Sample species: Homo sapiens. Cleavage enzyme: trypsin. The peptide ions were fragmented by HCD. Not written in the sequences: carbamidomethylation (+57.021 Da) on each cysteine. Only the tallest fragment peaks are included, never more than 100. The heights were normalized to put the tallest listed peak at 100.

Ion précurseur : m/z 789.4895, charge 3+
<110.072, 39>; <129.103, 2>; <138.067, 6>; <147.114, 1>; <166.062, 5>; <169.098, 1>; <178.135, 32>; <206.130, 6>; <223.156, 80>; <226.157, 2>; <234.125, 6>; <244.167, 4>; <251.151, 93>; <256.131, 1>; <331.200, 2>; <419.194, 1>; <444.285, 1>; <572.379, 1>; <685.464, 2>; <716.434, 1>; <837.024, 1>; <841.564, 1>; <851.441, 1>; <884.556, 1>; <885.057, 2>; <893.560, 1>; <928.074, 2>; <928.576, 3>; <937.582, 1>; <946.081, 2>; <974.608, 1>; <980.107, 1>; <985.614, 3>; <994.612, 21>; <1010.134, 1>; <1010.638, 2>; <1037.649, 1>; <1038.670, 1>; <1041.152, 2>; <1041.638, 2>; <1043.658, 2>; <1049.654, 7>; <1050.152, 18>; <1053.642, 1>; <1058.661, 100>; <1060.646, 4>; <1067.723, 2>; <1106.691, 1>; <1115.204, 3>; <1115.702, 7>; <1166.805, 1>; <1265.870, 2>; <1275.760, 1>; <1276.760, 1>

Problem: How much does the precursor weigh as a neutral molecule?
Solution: Computed: 2365.447 Da. Method: (m/z − 1.00728) × 3.

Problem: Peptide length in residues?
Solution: Peptide length = 20 residues.

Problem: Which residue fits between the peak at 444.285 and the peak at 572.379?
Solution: The interval measures 128.094 and matches lysine (K), residue mass 128.095.

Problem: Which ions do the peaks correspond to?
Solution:
| m/z | ion |
|---|---|
| 147.114 | y1 +K |
| 244.167 | y2 +P |
| 331.200 | y3 +S |
| 444.285 | y4 +L |
| 572.379 | y5 +K |
| 685.464 | y6 +L |
| 841.564 | y7 +R |
| 1166.805 | y10 +VLL |
| 1265.870 | y11 +V |
| 974.608 | y16++ |
| 1010.134 | y17++ +A |
| 1058.661 | y18++ +P |
| 1115.204 | y19++ +L |
| 251.151 | b2 +HL |
| 129.103 | y1-H2O |
| 226.157 | y2-H2O |
| 1049.654 | y18-H2O++ |
| 1050.152 | y18-NH3++ |
| 1106.691 | y19-NH3++ |
| 1053.642 | b18-NH3++ |
| 223.156 | a2 |
| 169.098 | int(PA) |
| 256.131 | int(PAS) |
| 419.194 | int(PASY) |
| 110.072 | Imm-H |
| 1010.638 | y17++ 13C |
| 1115.702 | y19++ 13C |

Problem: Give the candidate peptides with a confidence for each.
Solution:
- HLPASYLYRVVLLRLKLSPK (confident, 99%)

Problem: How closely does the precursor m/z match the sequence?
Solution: theoretical_mz=789.4860; error=+4.4 ppm.

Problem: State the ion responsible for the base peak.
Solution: That peak, m/z 1058.661, is y18++: the last 18 residues (PASYLYRVVLLRLKLSPK), charge 2+.